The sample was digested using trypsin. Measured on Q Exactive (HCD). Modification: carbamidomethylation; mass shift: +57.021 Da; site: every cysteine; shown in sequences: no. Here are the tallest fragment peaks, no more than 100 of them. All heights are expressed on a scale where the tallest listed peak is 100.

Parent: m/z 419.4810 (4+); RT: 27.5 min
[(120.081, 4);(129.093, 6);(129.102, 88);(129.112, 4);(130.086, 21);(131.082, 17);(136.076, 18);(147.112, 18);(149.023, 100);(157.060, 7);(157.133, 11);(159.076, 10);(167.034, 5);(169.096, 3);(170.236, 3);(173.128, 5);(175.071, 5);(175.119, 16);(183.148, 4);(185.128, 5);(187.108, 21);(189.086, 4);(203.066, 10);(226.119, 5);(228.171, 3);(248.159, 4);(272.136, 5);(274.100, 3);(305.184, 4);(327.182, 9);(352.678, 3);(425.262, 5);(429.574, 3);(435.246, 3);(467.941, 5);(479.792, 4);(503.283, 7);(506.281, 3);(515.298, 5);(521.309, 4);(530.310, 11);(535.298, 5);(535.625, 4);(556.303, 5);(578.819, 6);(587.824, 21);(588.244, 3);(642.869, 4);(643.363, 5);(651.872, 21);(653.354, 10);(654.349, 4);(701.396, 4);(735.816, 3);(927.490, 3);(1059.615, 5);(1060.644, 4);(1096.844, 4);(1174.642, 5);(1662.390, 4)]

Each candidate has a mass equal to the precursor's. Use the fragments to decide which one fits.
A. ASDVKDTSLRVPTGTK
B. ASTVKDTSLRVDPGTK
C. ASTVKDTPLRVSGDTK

Chosen: A (ASDVKDTSLRVPTGTK).

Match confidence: near certain, 99%
Marked peaks: 147.112 y1 | 248.159 y2 | 305.184 y3 | 503.283 y5 | 479.792 y9(2+) | 1059.615 y10 | 530.310 y10(2+) | 1174.642 y11 | 587.824 y11(2+) | 651.872 y12(2+) | 701.396 y13(2+) | 467.941 y13(3+) | 506.281 y14(3+) | 535.298 y15(3+) | 159.076 b2 | 274.100 b3 | 129.102 y1-18 | 130.086 y1-17 | 521.309 y10-18(2+) | 578.819 y11-18(2+) | 642.869 y12-18(2+) | 643.363 y12-17(2+) | 131.082 a2 | 129.112 imm(R)